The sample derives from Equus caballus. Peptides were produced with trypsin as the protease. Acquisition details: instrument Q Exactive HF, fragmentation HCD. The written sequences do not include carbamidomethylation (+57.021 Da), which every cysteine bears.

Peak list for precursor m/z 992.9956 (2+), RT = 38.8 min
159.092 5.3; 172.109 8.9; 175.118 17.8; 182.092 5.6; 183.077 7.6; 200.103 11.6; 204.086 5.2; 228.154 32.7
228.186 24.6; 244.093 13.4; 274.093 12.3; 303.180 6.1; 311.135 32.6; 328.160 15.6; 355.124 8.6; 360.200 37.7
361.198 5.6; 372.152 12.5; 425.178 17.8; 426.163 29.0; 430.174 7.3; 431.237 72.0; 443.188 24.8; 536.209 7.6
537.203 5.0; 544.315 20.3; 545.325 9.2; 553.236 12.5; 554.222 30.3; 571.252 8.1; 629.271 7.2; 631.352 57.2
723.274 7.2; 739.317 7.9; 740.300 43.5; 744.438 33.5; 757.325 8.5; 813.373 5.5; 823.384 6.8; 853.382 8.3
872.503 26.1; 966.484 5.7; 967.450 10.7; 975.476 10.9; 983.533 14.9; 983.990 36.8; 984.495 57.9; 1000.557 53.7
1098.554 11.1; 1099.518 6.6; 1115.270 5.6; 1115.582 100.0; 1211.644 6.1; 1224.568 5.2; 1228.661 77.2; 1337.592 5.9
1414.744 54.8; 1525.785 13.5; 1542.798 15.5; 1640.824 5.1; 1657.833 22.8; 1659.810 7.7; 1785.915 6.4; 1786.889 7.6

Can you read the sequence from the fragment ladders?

The precursor at m/z 992.9956 with charge 2+ has a neutral mass of 1983.977 Da.

y series (read from the C-terminus; start 19.018, water plus a proton):
y1 175.118: +156.100 = R
y2 303.180: +128.062 = Q
y3 360.200: +57.020 = G
y4 431.237: +71.037 = A
y5 544.315: +113.078 = L/I
y6 631.352: +87.037 = S
y7 744.438: +113.086 = L/I
y8 872.503: +128.065 = Q
y9 1000.557: +128.054 = Q
y10 1115.582: +115.025 = D
y11 1228.661: +113.079 = L/I
y12 1414.744: +186.083 = W
y13 1542.798: +128.054 = Q
y14 1657.833: +115.035 = D
From the last y ion up to MH+: 327.15 = residues left unassigned

In the b series, reading runs from the N-terminus and begins at a proton (1.007):
b2 200.103: +199.096 = maybe A + Q; order not shown
b3 328.160: +128.057 = Q
b4 443.188: +115.028 = D
b5 571.252: +128.064 = Q
b6 757.325: +186.073 = W

From these steps alone: [199.096]QDQWLDQQLSLAGQR. L is written for L/I.

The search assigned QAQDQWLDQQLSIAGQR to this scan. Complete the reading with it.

Gap 199.096 -> QA (199.096)
The peptide's calculated mass is 1983.976 Da.

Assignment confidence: almost certain, 99%
Fragment matches:
159.092	W immonium
172.109	a2
175.118	y1
182.092	b2-18
183.077	b2-17
200.103	b2
244.093	internal-QD
303.180	y2
311.135	b3-17
328.160	b3
360.200	y3
372.152	internal-QDQ
425.178	b4-18
426.163	b4-17
430.174	internal-DQW
431.237	y4
443.188	b4
544.315	y5
553.236	b5-18
554.222	b5-17
571.252	b5
631.352	y6
739.317	b6-18
740.300	b6-17
744.438	y7
757.325	b6
853.382	b7-17
872.503	y8
983.533	y9-17
983.990	p-18^2+
984.495	p-17^2+
1000.557	y9
1098.554	y10-17
1115.582	y10
1211.644	y11-17
1228.661	y11
1337.592	b11-17
1414.744	y12
1525.785	y13-17
1542.798	y13
1640.824	y14-17
1657.833	y14
1785.915	y15